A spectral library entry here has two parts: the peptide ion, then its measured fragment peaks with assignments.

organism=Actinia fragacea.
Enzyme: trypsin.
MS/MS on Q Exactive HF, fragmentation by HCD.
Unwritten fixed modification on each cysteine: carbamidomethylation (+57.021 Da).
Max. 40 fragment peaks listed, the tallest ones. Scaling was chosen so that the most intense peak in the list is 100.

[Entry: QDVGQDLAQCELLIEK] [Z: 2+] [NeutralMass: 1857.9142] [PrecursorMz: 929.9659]
Mass                Relative intensity  assignment
===========================================================
101.072             32                  a1
120.081             29
129.103             100                 y1-H2O
136.076             27
147.113             33                  y1
171.113             32
213.088             41
216.098             55                  a2
243.134             25                  internal EL
244.093             82                  b2
258.145             30                  y2-H2O
276.156             48                  y2
284.088             30
284.197             48
293.113             61
301.115             40                  internal GQD
326.171             39
343.162             47                  b3
344.182             28
378.166             44
389.240             42                  y3
400.183             41                  b4
406.198             40
468.220             61
502.323             35                  y4
507.244             24
579.253             28
618.275             38
626.239             44                  b6-NH3
636.286             26
904.480             39                  y7
920.960             47                  precursor-H2O^2
990.529             41
1032.544            43                  y8
1103.580            74                  y9
1216.663            35                  y10
1329.606            60
1331.694            39                  y11
1516.771            40                  y13
1518.753            26
Chance of being right: 0.99

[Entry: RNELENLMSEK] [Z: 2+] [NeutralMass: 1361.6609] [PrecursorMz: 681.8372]
Mass                Relative intensity  assignment
===========================================================
101.071             18
102.055             23                  imm E
104.053             41                  imm M
110.072             27
120.081             46
129.103             100                 y1-H2O
130.087             39                  y1-NH3
133.043             20
136.076             62
147.113             77                  y1
157.109             18
175.119             43
197.129             18
244.167             21
258.145             20                  y2-H2O
276.156             19                  y2
292.129             17
294.182             21
363.187             51                  y3
391.234             71
413.240             28
454.214             22
494.228             16                  y4
516.257             38
534.266             27
634.298             90
660.330             38
663.327             25
664.310             48
673.324             39                  precursor-NH3^2
756.363             51                  b6
805.369             23
827.425             45
841.453             54                  a7
869.447             64                  b7
972.491             26                  a8
1000.489            51                  b8
1087.517            29                  b9
1188.565            18                  y10-H2O
1216.563            30                  b10
Chance of being right: 0.99

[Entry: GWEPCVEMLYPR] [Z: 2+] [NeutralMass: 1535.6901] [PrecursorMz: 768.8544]
Mass                Relative intensity  assignment
===========================================================
102.056             4                   imm E
115.087             4
127.050             4
129.392             4
129.503             2
130.065             8
132.081             14
133.043             2                   imm C(cam)
175.119             3                   y1
187.087             10
216.113             30                  a2
230.096             10                  internal PC-CO
232.112             4                   internal CV-CO
244.108             67                  b2
255.146             3                   y2-NH3
256.093             5
258.091             22                  internal PC
260.106             2                   internal CV
266.150             3
272.172             21                  y2
357.159             8                   internal PCV
369.123             8
373.151             4                   b3
389.149             2                   internal CVE
435.235             18                  y3
440.197             2
468.192             3
486.202             6                   internal EPCV
548.319             9                   y4
582.781             39                  y9^2
597.233             4
617.241             3                   internal PCVEM
679.359             20                  y5
730.325             3                   internal PCVEML
808.402             35                  y6
907.470             29                  y7
1067.501            19                  y8
1164.553            100                 y9
1275.581            3                   y10-H2O
1293.596            8                   y10
Chance of being right: 0.99